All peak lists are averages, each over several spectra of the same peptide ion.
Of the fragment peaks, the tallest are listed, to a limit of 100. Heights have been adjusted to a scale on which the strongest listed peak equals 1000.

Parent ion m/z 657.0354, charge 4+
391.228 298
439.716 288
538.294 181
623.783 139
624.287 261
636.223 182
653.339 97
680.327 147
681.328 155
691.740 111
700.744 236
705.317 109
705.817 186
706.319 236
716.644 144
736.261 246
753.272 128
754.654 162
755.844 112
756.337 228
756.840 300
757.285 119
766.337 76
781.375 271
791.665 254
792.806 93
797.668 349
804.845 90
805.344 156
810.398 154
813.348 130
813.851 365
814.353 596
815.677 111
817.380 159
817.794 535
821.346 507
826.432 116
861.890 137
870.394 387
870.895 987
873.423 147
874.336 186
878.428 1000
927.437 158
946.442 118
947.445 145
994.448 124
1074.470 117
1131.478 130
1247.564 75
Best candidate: YAEDC(+57.02)DDHDRVEEIPENFPFK, 99%
Modified residues: carbamidomethylation on C5
Formula: C114H161N29O41S
Share of listed intensity explained: 37%
Marked peaks:
391.228  y3
538.294  y4
781.375  y6
878.428  y7
439.716  y7++
810.398  y13++
1131.478  y18++
754.654  y18+++
797.668  y19+++
821.346  y20+++
753.272  b12++
817.794  b13++
874.336  b14++
927.437  y15-H2O++

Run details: Sampled organism(s): Zea mays. Precursors were fragmented using CID.